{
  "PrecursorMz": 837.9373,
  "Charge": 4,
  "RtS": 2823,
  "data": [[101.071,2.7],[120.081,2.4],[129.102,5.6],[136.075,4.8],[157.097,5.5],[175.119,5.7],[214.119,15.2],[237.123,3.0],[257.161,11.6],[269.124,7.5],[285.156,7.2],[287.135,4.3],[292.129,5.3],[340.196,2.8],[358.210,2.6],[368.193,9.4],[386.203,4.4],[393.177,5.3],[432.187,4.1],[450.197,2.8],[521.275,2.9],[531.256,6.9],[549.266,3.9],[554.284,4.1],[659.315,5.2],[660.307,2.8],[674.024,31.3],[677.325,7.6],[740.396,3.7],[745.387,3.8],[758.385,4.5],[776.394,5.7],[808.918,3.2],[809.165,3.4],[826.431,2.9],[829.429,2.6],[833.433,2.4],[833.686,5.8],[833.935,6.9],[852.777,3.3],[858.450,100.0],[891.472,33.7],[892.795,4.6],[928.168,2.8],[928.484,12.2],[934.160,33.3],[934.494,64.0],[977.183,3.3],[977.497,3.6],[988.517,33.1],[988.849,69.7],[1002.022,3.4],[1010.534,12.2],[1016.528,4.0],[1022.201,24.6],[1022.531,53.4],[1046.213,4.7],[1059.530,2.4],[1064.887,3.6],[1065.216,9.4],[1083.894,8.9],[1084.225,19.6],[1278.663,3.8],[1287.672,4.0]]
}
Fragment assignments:
  175.119 y1
  740.396 y12 2+
  1010.534 y17 2+
  674.024 y17 3+
  745.387 y19 3+
  858.450 y22 3+
  891.472 y23 3+
  934.160 y24 3+
  988.517 y25 3+
  1022.201 y26 3+
  1064.887 y28 3+
  1083.894 y29 3+
  157.097 b2
  214.119 b3
  285.156 b4
  386.203 b5
  549.266 b6
  677.325 b7
  776.394 b8
  1002.022 y17-NH3 2+
  1059.530 y18-NH3 2+
  1278.663 y22-NH3 2+
  368.193 b5-H2O
  531.256 b6-H2O
  659.315 b7-H2O
  660.307 b7-NH3
  758.385 b8-H2O
  129.102 a2
  257.161 a4
  358.210 a5
  521.275 a6
  833.433 p-H2O 4+
  833.686 p-NH3 4+
  287.135 GGAT internal
  292.129 YQ internal
  393.177 TYQ internal
  554.284 PLEVD internal
  101.071 imm. Q
  136.075 imm. Y
  833.935 p-NH3 4+ M+1
  934.494 y24 3+ M+1
  988.849 y25 3+ M+1
  1022.531 y26 3+ M+1
  1065.216 y28 3+ M+1
  1084.225 y29 3+ M+1
Proposed peptides:
1. VGGATYQVPLEVDPARSESLAMRWIVNYAR: highly likely
Bonds covered: 12 of 29 | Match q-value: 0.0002 | Species: Akkermansia muciniphila

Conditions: Species of origin: Akkermansia muciniphila ATCC BAA-835. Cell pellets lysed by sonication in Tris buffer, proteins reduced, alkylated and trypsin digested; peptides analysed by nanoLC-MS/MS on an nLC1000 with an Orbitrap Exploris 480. Conditions of this sample: strain: MucT (ATCC BAA-835); material: cells; medium: basal medium; treatment: vehicle control; time: 21 h. Proteins were subjected to digestion with trypsin. Instrument used: Orbitrap Exploris 480. Fragmentation used: HCD.